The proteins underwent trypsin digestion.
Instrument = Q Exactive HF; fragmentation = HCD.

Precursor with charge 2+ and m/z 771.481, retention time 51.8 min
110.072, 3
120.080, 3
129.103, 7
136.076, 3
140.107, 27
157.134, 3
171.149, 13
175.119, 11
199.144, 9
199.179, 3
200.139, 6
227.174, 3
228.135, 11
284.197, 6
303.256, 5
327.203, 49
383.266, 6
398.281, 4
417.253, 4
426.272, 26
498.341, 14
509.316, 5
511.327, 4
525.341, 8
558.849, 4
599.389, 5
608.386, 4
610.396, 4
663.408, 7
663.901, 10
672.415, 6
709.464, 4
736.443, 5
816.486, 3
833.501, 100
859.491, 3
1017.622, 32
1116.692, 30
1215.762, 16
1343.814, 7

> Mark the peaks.
175.119: y1, 498.341: y4, 599.389: y5, 736.443: y6, 833.501: y7, 417.253: y7 2+, 1017.622: y8, 509.316: y8 2+, 1116.692: y9, 558.849: y9 2+, 1215.762: y10, 608.386: y10 2+, 1343.814: y11, 672.415: y11 2+, 199.144: b2, 327.203: b3, 426.272: b4, 525.341: b5, 709.464: b6, 663.408: y11-H2O 2+, 663.901: y11-NH3 2+, 171.149: a2, 199.179: internal-LI-CO, 200.139: internal-VQ-CO, 227.174: internal-LI, 228.135: internal-VQ, 284.197: internal-VK[+56.0262], 383.266: internal-VVK[+56.0262], 511.327: internal-QVVK[+56.0262], 110.072: immonium H

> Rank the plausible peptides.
{"VVQVVK[+56.0262]PHTPLIR": 0.90}